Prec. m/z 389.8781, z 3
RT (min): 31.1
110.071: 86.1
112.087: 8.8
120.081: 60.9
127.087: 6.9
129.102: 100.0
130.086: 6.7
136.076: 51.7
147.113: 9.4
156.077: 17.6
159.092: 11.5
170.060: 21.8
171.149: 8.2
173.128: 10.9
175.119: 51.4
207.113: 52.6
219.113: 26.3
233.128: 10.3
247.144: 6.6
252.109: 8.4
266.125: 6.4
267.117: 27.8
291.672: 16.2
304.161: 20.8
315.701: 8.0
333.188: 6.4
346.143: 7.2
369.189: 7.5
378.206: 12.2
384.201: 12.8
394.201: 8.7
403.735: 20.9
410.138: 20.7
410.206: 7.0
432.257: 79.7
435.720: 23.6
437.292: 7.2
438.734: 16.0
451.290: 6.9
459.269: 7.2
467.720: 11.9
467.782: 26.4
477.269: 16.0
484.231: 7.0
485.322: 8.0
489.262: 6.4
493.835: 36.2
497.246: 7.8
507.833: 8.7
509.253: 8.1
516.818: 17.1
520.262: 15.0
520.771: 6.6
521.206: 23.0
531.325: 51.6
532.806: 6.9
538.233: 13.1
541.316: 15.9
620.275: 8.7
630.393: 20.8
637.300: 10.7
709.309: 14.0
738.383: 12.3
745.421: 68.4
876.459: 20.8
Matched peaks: 175.12 y1 +R | 304.16 y2 +E | 432.26 y3 +K | 531.33 y4 +V | 630.39 y5 +V | 315.70 y5²⁺ | 745.42 y6 +D | 876.46 y7 +M | 438.73 y7²⁺ | 520.26 y8²⁺ +Y | 538.23 b4 | 637.30 b5 +V | 521.21 b4-NH3 | 620.28 b5-NH3 | 384.20 precursor-NH3³⁺ | 346.14 internal-MDV | 410.14 internal-YMD | 112.09 imm. R-NH3 | 136.08 imm. Y
Proposed peptide: KYMDVVKER
Estimated confidence: 0.99
PTMs: none | Formula: C51H86N14O15S | Calculated monoisotopic mass: 1166.6118 Da | Intensity explained: 39% | Bond coverage: 8 of 8 | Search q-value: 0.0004 | Protein: ATP-dependent RNA helicase DDX24 (DDX24, Q9GZR7) | Protein positions: 720-728 | Taxon: Homo sapiens | Precursor neutral mass: 1166.612 Da | Order not fixed by the main ion series: none

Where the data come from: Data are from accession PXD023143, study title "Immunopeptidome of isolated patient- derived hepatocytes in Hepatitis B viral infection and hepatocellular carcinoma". Taxonomy: Homo sapiens. Recorded for this sample: extract: HLA-I bound peptides (immunoprecipitation). Proteolytic digestion was not part of the sample preparation. Recorded with HCD fragmentation (instrument: Orbitrap Fusion Lumos).